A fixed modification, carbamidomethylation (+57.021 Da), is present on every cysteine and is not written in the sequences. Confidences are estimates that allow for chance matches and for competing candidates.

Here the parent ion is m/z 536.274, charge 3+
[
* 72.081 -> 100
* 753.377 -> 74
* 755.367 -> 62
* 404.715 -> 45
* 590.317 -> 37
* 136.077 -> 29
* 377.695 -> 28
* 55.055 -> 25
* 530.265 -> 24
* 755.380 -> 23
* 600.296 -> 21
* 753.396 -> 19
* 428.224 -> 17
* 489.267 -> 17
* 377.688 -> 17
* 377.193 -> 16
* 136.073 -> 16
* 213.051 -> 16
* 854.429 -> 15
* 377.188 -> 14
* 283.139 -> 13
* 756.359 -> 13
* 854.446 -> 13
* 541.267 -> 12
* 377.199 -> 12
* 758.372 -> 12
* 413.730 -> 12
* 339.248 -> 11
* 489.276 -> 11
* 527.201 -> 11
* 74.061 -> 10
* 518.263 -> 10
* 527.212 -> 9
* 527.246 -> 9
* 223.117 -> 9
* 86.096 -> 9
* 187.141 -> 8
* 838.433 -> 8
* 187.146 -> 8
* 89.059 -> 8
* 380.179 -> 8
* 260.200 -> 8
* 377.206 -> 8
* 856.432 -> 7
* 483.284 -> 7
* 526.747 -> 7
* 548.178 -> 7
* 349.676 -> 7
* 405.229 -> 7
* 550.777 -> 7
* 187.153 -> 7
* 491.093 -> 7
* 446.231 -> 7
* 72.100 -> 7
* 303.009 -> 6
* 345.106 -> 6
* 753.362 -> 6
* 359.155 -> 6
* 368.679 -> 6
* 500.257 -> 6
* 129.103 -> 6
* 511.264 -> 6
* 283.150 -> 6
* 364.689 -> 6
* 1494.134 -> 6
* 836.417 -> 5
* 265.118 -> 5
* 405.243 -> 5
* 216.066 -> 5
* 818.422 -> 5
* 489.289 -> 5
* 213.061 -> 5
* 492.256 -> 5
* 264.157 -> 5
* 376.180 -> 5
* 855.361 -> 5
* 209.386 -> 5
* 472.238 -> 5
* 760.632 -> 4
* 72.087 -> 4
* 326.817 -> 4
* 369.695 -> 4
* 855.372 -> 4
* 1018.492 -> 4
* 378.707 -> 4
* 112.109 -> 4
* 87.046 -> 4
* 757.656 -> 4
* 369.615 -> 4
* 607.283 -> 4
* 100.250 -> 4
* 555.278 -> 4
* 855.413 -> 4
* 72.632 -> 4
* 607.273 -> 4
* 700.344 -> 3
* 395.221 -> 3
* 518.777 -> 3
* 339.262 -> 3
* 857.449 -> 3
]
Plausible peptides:
1. [Delta:H(2)C(2)]-LRTEGDGVYTLNDK	0.55
Marked peaks:
72.081,immonium V
753.377,y6
755.367,b7
590.317,y5
136.077,immonium Y
530.265,p-H2O 3+
489.267,y4
377.193,y6 2+
854.429,b8
541.267,y10 2+
74.061,y1 2+
86.096,immonium L/I
349.676,b6 2+
550.777,b10-H2O 2+
446.231,y8-H2O 2+
359.155,y3-NH3
368.679,y6-NH3 2+
500.257,b9-H2O 2+
129.103,y1-H2O
836.417,b8-H2O
265.118,int(YT)
376.180,y3
472.238,y4-NH3

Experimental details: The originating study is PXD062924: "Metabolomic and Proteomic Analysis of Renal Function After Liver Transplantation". The biological source of the sample is Homo sapiens. Experimental condition: run type: pooled QC; method: iterative MS/MS, 8 µl injection, HSA/immunoglobulin depleted. The protease used was trypsin. Fragmentation technique: CID.